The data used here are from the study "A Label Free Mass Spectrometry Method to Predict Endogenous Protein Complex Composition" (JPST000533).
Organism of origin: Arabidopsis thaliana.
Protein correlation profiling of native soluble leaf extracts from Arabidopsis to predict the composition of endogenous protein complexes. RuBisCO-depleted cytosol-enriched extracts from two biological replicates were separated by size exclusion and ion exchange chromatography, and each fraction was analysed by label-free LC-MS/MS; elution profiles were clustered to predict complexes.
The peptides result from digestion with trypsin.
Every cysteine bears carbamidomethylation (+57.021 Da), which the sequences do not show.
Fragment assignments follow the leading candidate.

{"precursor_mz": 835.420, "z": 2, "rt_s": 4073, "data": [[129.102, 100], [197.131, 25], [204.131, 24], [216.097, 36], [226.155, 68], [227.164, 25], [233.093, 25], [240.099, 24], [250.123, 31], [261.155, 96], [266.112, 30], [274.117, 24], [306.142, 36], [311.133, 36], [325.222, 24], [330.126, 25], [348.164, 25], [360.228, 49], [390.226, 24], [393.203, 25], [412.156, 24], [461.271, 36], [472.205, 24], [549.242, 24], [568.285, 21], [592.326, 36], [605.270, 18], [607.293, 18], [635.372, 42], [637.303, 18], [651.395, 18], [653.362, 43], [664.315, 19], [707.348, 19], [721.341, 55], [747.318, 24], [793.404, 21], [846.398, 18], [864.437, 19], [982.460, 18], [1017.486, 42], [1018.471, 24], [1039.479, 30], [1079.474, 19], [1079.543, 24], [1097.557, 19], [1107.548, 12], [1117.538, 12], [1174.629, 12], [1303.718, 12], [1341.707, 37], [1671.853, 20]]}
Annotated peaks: y1-H2O = 129.102 | y3 = 261.155 | y4 = 360.228 | b6 = 653.362 | y9 = 1017.486 | y12 = 1341.707 | b3-H2O = 311.133 | y5 = 461.271 | y6 = 592.326 | y2 = 204.131 | y7 = 707.348
Match: (ac)-ATNPKVYFDMTVGGK
Reliability: high
Calculated monoisotopic mass: 1668.8181 Da
Backbone bonds with an ion: 8 of 14
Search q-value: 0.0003
Residues whose order the peaks leave open: A1-N3, P4-V6, Y7-F8, G14-K15